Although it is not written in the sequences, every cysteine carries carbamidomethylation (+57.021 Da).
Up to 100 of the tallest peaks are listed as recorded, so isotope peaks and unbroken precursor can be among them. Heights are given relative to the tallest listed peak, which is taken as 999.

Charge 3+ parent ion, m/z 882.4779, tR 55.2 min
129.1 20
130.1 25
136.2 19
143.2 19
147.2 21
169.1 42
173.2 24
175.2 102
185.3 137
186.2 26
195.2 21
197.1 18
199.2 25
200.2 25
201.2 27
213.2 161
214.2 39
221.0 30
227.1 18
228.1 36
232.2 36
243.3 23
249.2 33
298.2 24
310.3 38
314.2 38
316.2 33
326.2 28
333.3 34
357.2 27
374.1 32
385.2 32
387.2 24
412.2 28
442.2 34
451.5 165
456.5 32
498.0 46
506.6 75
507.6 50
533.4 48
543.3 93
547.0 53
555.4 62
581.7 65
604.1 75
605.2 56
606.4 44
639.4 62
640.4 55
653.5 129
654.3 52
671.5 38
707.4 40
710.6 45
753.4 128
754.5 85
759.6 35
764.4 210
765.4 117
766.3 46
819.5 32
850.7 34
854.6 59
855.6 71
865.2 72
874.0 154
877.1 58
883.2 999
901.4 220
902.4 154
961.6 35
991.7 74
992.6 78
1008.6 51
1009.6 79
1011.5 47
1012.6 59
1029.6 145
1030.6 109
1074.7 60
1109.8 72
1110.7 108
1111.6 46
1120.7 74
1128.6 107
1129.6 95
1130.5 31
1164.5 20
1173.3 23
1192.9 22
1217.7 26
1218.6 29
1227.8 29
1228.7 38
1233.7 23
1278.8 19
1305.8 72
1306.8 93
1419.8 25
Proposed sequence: VLLEGGRPADTPVLVVQHGTTMAQR (near certain)
Precursor error: -0.0 ppm; Matched intensity: 37%; Bonds covered: 15 of 24; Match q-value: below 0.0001; Protein: Multifunctional enzyme siroheme synthase Cysg (cysG, I7G8X9); Location: 344-368; Protein's organism: Mycolicibacterium smegmatis
Fragment assignments: y1 at 175.2, a2 at 185.3, b2-H2O at 195.2, b2 at 213.2, b3 at 326.2, y3 at 374.1, y8 2+ at 451.5, b11 2+ at 555.4, b12 2+ at 604.1, y5 at 606.4, b13 2+ at 653.5, y6 at 707.4, b15 2+ at 759.6, y7 at 764.4, y7 isotope at 765.4, y15 2+ at 819.5, y16 2+ at 877.1, y8 at 901.4, y8 isotope at 902.4, b10 at 1008.6, y9 at 1029.6, y9 isotope at 1030.6, b11 at 1109.8, y10 at 1128.6, y10 isotope at 1129.6, b13 at 1305.8

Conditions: The sample was sourced from Mycolicibacterium smegmatis. Conditions of this sample: material: whole cells; medium: Middlebrook 7H9; time: mid-exponential phase (OD600 0.8); genotype: wild type. The peptides result from digestion with trypsin. The peptides were measured on Orbitrap Fusion. Fragments were measured at unit resolution, so match them within 0.5 m/z.